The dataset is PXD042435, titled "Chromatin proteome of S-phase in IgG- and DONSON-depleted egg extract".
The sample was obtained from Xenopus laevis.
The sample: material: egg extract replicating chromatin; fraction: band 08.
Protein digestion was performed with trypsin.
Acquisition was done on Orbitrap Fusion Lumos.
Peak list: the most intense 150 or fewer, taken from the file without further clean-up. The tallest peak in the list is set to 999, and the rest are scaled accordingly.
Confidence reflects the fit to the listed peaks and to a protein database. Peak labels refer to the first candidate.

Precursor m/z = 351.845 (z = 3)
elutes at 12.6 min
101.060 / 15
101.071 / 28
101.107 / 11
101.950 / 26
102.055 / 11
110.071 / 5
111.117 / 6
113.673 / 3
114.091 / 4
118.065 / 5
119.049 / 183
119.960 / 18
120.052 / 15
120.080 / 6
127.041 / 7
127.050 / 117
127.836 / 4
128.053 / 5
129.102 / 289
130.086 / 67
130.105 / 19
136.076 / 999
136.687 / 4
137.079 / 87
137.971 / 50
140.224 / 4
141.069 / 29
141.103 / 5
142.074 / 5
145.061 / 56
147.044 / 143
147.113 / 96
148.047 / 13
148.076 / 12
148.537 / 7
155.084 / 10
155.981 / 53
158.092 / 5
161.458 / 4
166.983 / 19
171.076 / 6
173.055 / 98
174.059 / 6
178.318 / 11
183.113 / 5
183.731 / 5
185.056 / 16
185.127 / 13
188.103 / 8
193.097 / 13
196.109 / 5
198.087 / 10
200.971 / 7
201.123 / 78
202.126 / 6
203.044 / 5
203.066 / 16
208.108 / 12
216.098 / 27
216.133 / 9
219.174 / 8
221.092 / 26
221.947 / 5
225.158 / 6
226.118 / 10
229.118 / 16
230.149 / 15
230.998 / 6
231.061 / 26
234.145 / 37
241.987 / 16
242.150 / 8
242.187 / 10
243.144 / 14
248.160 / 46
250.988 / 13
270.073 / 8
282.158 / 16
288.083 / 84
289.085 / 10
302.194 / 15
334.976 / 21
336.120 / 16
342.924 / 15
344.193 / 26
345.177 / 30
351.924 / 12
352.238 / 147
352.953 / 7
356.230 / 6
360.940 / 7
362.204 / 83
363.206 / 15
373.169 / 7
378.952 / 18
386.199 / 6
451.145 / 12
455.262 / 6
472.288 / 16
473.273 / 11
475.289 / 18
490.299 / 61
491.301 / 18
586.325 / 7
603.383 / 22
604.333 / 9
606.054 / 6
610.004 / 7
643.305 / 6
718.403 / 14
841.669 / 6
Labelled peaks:
136.08 → imm Y
129.10 → y1-18
173.06 → int. GD
147.11 → y1
137.08 → imm Y M+1
288.08 → int. GDD
362.20 → y3
201.12 → int. DL-28
130.09 → y1-17
490.30 → y4
145.06 → int. GD-28
248.16 → y2
345.18 → y3-17
216.10 → int. NT
344.19 → y3-18
221.09 → b2
231.06 → int. DD
603.38 → y5
130.11 → y1-18 M+1
491.30 → y4 M+1
203.07 → int. DD-28
336.12 → b3
229.12 → int. DL
472.29 → y4-18
302.19 → y5^2
363.21 → y3 M+1
230.15 → y2-18
243.14 → int. KN
718.40 → y6
193.10 → a2
451.15 → b4
473.27 → y4-17
101.11 → imm K
242.19 → int. LK
198.09 → int. NT-18
289.09 → int. GDD M+1
188.10 → int. NT-28
174.06 → int. GD M+1
356.23 → int. LKN
202.13 → int. DL-28 M+1
First choice: YGDDLKNTK (confidence 99%)
Modifications: none
Formula: C45H72N12O17
Explained intensity: 65%
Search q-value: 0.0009
Measured neutral mass: 1052.513 Da